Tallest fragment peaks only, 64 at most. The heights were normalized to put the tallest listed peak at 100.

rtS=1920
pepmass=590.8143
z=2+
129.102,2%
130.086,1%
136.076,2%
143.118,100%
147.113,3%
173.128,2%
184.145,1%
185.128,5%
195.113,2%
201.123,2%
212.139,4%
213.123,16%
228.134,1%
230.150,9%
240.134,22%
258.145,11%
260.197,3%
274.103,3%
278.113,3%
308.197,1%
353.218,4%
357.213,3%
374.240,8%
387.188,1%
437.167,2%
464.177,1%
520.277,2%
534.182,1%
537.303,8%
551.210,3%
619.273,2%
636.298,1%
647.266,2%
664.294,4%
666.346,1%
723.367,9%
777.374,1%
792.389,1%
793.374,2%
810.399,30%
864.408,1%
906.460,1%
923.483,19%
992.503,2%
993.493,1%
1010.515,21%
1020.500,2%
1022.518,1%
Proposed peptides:
- [Carbamidomethyl]-LSISGEYNLK [0.85]
Molecular formula: C52H85N13O18
Calculated mass: 1179.6136 Da
Intensity explained: 85%
Residues the ladder does not order: none
Marked peaks: 143.118 is a1, 810.399 is y7, 240.134 is b2-H2O, 1010.515 is y9, 923.483 is y8, 258.145 is b2, 723.367 is y6, 230.150 is a2, 537.303 is y4, 374.240 is y3, 353.218 is b3-H2O, 274.103 is internal SGE, 260.197 is y2, 278.113 is internal YN, 357.213 is y3-NH3, 147.113 is y1, 173.128 is internal SI-CO, 129.102 is y1-H2O, 992.503 is y9-H2O, 437.167 is internal SGEY, 201.123 is internal SI, 520.277 is y4-NH3, 136.076 is Y immonium, 793.374 is y7-NH3, 666.346 is y5, 792.389 is y7-H2O, 993.493 is y9-NH3, 464.177 is internal GEYN, 228.134 is internal NL, 130.086 is y1-NH3, 387.188 is internal ISGE, 906.460 is y8-NH3

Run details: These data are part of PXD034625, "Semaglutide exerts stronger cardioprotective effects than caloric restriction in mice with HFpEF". The sample originates from Mus musculus. Aged female mice were fed a high-fat diet with angiotensin II infusion to model HFpEF, then treated with semaglutide, vehicle or pair feeding, and compared with chow controls. Left ventricle and plasma proteomes were measured. Digestion enzyme: trypsin. Precursor fragmentation: HCD.